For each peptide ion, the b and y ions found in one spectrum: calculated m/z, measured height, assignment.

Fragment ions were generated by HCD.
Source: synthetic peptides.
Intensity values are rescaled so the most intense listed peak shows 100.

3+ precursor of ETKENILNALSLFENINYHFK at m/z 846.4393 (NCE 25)
147.113	14	y1
231.098	4	b2
294.181	33	y2
359.193	9	b3
431.240	31	y3
468.240	11	y7(2+)
471.748	18	b8(2+)
488.235	9	b4
507.267	53	b9(2+)
532.762	14	y8(2+)
563.809	24	b10(2+)
594.303	26	y4
606.296	37	y9(2+)
607.325	30	b11(2+)
662.838	25	y10(2+)
706.354	38	y11(2+)
708.346	52	y5
737.401	8	b13(2+)
762.896	11	y12(2+)
798.414	12	y13(2+)
821.430	28	y6
828.446	21	b7
855.436	17	y14(2+)
858.944	6	b15(2+)
911.978	27	y15(2+)
915.486	7	b16(2+)
935.473	61	y7
968.520	10	y16(2+)
1013.526	29	b9
1025.542	20	y17(2+)
1064.516	85	y8
1090.063	23	y18(2+)
1122.568	15	b19(2+)
1126.610	11	b10
1154.110	8	y19(2+)
1196.103	9	b20(2+)
1211.584	100	y9
1213.642	24	b11
1324.668	31	y10
1326.726	10	b12
1411.700	64	y11
1524.785	7	y12

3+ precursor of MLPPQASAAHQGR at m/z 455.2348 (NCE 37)
175.119	41	y1
232.140	35	y2
245.132	19	b2
249.133	19	y4(2+)
320.170	7	y6(2+)
342.185	11	b3
360.199	53	y3
363.686	13	y7(2+)
399.204	16	y8(2+)
463.234	19	y9(2+)
497.258	45	y4
511.760	43	y10(2+)
560.286	32	y11(2+)
568.295	32	y5
639.332	32	y6
726.364	60	y7
797.401	100	y8
925.460	43	y9
1022.513	23	y10

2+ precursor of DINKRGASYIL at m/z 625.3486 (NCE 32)
132.102	14	y1
229.118	19	b2
245.186	23	y2
343.161	3	b3
421.728	6	b8(2+)
503.259	43	b9(2+)
511.293	7	y9(2+)
559.801	39	b10(2+)
567.835	12	y10(2+)
627.357	8	b5
684.379	3	b6
755.416	16	b7
779.441	5	y7
842.448	12	b8
907.536	6	y8
1005.511	100	b9
1021.579	20	y9
1118.595	18	b10

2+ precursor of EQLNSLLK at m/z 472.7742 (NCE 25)
147.113	46	y1
258.108	19	b2
260.197	53	y2
287.682	1	y5(2+)
344.224	14	y6(2+)
371.193	3	b3
373.281	15	y3
408.253	4	y7(2+)
460.313	56	y4
485.235	1	b4
572.267	1	b5
574.356	100	y5
685.352	1	b6
687.440	98	y6
815.499	1	y7

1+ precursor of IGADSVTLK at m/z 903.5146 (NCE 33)
147.113	30	y1
171.113	9	b2
242.150	7	b3
260.197	20	y2
357.177	40	b4
361.245	100	y3
444.209	23	b5
460.313	23	y4
543.277	13	b6
547.345	44	y5
644.325	25	b7
662.372	13	y6
733.409	7	y7
757.409	10	b8
790.430	18	y8

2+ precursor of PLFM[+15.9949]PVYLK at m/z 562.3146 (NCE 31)
147.113	53	y1
211.144	100	b2
260.197	21	y2
358.213	27	b3
423.260	19	y3
505.248	25	b4
619.381	63	y5
701.369	18	b6
766.417	27	y6
864.432	23	b7
913.485	82	y7
977.516	9	b8
1026.569	23	y8

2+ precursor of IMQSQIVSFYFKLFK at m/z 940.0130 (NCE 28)
147.113	18	y1
245.132	18	b2
294.181	18	y2
373.190	19	b3
407.265	15	y3
460.222	14	b4
588.281	37	b5
682.429	13	y5
701.365	27	b6
753.921	16	y12(2+)
800.433	29	b7
817.951	53	y13(2+)
845.492	17	y6
883.471	38	y14(2+)
992.560	16	y7
1079.592	66	y8
1178.661	100	y9
1291.745	58	y10
1419.803	20	y11
1506.836	34	y12